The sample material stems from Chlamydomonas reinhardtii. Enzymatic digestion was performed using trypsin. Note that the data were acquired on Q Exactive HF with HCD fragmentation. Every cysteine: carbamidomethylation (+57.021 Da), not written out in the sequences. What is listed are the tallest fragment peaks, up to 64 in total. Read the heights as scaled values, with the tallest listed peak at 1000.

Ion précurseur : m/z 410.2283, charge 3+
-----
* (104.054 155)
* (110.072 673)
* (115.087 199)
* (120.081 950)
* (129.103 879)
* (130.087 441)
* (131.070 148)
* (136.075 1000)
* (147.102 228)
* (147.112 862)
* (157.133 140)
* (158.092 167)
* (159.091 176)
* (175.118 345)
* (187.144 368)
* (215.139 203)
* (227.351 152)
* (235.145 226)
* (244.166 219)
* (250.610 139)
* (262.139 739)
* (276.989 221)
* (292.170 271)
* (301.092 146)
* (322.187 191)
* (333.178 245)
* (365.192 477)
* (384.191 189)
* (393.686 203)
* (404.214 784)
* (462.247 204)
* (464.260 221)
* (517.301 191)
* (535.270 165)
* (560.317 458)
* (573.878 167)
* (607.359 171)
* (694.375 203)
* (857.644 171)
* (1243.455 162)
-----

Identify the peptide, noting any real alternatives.
LNHVFTLAADK
Confidence: very strong

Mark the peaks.
H immonium = 110.072, F immonium = 120.081, y1-H2O = 129.103, y1-NH3 = 130.087, y1 = 147.112, int TL-CO = 187.144, int TL = 215.139, y2 = 262.139, y3 = 333.178, b3 = 365.192, y4 = 404.214, b4 = 464.260, y5 = 517.301

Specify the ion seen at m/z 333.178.
The ion y3 gives the peak at m/z 333.178; it corresponds to the last 3 residues (ADK), charge 1+.